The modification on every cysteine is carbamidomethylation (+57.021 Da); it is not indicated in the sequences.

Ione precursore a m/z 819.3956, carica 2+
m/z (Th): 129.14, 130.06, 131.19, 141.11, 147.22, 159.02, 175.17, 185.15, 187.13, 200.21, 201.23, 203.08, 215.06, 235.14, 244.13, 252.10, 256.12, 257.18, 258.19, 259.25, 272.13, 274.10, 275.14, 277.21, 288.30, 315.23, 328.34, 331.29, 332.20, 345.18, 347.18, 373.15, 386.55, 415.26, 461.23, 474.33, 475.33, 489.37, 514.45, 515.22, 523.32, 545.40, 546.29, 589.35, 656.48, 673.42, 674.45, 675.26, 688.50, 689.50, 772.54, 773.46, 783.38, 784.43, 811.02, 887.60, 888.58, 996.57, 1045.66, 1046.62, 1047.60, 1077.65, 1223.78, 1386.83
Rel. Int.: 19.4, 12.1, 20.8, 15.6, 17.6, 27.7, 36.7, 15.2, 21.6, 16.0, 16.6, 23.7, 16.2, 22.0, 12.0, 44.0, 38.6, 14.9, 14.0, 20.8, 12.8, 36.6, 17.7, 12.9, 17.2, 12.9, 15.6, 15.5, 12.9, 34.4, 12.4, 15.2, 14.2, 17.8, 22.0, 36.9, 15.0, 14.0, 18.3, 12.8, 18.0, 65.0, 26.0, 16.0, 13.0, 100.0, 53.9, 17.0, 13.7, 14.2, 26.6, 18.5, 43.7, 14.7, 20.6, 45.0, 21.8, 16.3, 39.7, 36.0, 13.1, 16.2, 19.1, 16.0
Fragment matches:
y(1) +R: 175.17
y(4) +SFN: 523.32
y(6) +PY: 783.38
y(8) +NV: 996.57
y(10) +NL: 1223.78
y(11) +Y: 1386.83
b(2) +NH: 252.10
b(3) +Y: 415.26
y(2)-NH3: 272.13
b(2)-NH3: 235.14
y(6) iso1: 784.43
What it could be:
#1 NHYNLNVPYSFNR	very strong
Formula: C74H104N22O21 | Calculated mass: 1636.7746 Da | Error: +1.2 ppm | Cleavages seen: 6 of 12 | From protein: Orotate phosphoribosyltransferase (pyrE, P57622) | Neutral mass: 1636.777 Da | Order not fixed by the main ion series: N1-H2, N4-L5, N6-V7, P8-Y9, S10-N12

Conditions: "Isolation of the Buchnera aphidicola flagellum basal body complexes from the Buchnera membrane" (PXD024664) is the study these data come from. The sample is from Buchnera aphidicola str. APS (Acyrthosiphon pisum). The sample: strain: APS (symbiont of Acyrthosiphon pisum); material: Buchnera cells isolated from pea aphids; host: Acyrthosiphon pisum line LSR1, 4th instar. Enzyme used for proteolysis: trypsin. Spectra from Orbitrap Fusion. Fragment tolerance: 0.5 m/z.